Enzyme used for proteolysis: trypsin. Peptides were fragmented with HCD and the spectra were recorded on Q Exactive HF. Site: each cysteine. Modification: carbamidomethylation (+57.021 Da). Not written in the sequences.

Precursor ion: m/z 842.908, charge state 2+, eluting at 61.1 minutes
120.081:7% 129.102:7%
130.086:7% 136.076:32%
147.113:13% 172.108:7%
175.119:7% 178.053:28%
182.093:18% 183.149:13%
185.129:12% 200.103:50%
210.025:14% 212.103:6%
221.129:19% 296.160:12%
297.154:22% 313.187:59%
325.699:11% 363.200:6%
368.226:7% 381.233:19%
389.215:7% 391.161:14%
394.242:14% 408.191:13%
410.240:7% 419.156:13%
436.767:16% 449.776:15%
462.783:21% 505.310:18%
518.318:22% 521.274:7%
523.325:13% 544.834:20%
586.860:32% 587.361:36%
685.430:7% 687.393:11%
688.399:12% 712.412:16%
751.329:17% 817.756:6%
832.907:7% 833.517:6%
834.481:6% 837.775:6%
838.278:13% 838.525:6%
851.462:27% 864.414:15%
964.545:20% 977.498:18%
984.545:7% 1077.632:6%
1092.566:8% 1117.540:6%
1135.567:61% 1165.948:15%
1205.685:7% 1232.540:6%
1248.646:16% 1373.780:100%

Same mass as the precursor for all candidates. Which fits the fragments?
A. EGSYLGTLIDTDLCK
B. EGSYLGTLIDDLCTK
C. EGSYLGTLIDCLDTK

Choice B, EGSYLGTLIDDLCTK. A count of matched b and y ions gives 6 for A, 8 for B and 6 for C.

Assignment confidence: 0.99
Annotation:
129.102	y1-H2O
130.086	y1-NH3
136.076	immonium Y
147.113	y1
391.161	y3-NH3
408.191	y3
419.156	b4-H2O
521.274	y4
751.329	y6
864.414	y7
977.498	y8
1135.567	y10
1248.646	y11